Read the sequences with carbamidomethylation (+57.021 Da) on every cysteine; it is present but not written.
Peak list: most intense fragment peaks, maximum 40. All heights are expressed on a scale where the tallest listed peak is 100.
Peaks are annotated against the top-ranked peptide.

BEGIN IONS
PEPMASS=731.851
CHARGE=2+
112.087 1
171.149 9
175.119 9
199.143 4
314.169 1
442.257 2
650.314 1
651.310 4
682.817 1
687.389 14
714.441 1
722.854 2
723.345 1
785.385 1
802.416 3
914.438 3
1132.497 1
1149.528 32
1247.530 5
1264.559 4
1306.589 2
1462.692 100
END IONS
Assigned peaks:
- y(1)+, 175.119
- y(5)+, 687.389
- y(6)+, 802.416
- y(9)+, 1149.528
- y(10)+, 1264.559
- b(2)+, 199.143
- b(3)+, 314.169
- y(3)-NH3+, 442.257
- y(6)-NH3+, 785.385
- y(7)-NH3+, 914.438
- y(10)-NH3+, 1247.530
- a(2)+, 171.149
- precursor-H2O++, 722.854
- precursor-NH3++, 723.345
- precursor+, 1462.692
- imm. R-NH3, 112.087
Interpretation: VVDSMEDEVQRR
Posterior probability: 0.99
Not ruled out: none found
Elemental formula: C58H99N19O23S
Monoisotopic mass: 1461.6882 Da
Explained intensity: 95%
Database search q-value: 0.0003
From protein: Phenylalanine--tRNA ligase alpha subunit (FARSA, Q9Y285)
Protein positions: 128-139

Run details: The sample is from Homo sapiens. Sample details: strain: peripheral blood mononuclear cells; material: whole cell lysate; extract: affinity pull-down on immobilised UNC0965 (biotinylated UNC0638). Proteins were subjected to digestion with trypsin. The instrument in this experiment was Q Exactive. Multiply charged fragments may be listed at their singly charged m/z, since the data were charge-deconvoluted.